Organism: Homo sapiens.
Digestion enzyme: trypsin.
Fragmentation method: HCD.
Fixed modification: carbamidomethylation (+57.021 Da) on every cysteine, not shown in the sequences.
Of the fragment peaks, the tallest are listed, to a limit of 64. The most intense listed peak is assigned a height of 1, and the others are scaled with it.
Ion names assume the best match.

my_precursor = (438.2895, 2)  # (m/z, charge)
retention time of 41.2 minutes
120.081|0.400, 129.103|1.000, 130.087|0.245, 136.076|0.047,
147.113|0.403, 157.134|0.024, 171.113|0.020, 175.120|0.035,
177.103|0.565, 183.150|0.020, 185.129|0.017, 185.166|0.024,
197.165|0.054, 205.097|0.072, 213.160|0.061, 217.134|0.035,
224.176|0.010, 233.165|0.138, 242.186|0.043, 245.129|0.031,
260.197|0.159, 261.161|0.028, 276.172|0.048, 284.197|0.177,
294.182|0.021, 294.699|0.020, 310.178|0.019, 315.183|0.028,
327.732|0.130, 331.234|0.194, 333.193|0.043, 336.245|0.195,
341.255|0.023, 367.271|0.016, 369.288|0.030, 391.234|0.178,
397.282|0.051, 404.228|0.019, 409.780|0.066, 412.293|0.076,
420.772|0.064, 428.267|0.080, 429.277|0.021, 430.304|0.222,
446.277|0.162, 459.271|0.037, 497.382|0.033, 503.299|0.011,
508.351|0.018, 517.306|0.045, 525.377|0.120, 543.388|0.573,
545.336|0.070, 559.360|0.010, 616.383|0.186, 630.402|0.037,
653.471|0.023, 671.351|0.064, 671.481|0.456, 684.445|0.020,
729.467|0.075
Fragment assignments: {"y1 +K": 147.113, "y2 +L": 260.197, "y3 +A": 331.234, "y4 +V": 430.304, "y5 +L": 543.388, "y6 +K": 671.481, "y6 2+": 336.245, "y7 2+ +F": 409.780, "b2 +GF": 205.097, "b3 +K": 333.193, "b4 +L": 446.277, "b6 +VA": 616.383, "b7 +L": 729.467, "y1-H2O": 129.103, "y1-NH3": 130.087, "y2-H2O": 242.186, "y4-H2O": 412.293, "y6-NH3 2+": 327.732, "b3-H2O": 315.183, "b4-H2O": 428.267, "a2": 177.103, "AL-CO internal": 157.134, "VA internal": 171.113, "AL internal": 185.129, "LV-CO internal": 185.166, "LV internal": 213.160, "FK internal": 276.172, "LVA internal": 284.197, "KLV internal": 341.255, "LVAL internal": 397.282, "imm(F)": 120.081}
Potential peptides:
* GFKLVALK, 99%
Mods: none | Calculated monoisotopic mass: 874.5640 Da | Precursor error: +0.5 ppm | Share of listed intensity explained: 82% | Bond coverage: 7 of 7 | Protein match: Nucleoside diphosphate kinase 3 (NME3, Q13232) | Residues: 49-56 | Protein's organism: Homo sapiens | Measured neutral mass: 874.564 Da | Order not fixed by the main ion series: none